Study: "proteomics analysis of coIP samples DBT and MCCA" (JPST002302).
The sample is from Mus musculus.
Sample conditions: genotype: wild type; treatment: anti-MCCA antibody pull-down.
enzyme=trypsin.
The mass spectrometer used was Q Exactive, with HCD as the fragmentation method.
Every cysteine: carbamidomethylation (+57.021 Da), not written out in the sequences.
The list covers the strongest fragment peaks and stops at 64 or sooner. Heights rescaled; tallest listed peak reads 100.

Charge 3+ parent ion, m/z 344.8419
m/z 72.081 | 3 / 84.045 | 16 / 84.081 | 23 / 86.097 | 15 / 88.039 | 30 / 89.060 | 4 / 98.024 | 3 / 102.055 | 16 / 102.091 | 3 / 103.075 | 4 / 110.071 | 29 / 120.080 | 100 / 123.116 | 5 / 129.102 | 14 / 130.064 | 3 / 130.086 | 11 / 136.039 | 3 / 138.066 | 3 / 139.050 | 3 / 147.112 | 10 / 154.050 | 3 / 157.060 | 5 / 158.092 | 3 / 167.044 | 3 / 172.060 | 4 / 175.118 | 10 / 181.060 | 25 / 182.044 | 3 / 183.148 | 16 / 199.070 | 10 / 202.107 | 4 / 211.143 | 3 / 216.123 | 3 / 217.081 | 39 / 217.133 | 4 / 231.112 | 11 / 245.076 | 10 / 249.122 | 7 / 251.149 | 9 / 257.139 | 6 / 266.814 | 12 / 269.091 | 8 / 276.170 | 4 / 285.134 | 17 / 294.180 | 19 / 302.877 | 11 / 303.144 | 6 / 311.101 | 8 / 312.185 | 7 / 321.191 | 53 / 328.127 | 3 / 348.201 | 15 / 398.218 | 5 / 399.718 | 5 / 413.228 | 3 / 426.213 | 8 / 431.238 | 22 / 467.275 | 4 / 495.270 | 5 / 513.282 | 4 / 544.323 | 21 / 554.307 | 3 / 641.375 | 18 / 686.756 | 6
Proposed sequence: DEFPLHFK
Match confidence: almost certain
Formula: C50H69N11O13 | Backbone bonds with an ion: 6 of 7 | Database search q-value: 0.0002 | Protein match: F-box only protein 40 (Fbxo40, P62932) | Location: 488-495 | Order not fixed by the main ion series: D1-E2
Ions assigned: 147.11 y1; 294.18 y2; 431.24 y3; 216.12 y3^2+; 544.32 y4; 641.38 y5; 321.19 y5^2+; 245.08 b2; 129.10 y1-H2O; 130.09 y1-NH3; 276.17 y2-H2O; 413.23 y3-H2O; 88.04 a1; 217.08 a2; 183.15 internal PL-CO; 211.14 internal PL; 251.15 internal LH; 257.14 internal HF-CO; 285.13 internal HF; 348.20 internal PLH; 398.22 internal LHF; 495.27 internal FPLH; 84.05 imm(E-H2O); 84.08 imm(K-NH3); 86.10 imm(L/I); 102.06 imm(E); 110.07 imm(H); 120.08 imm(F)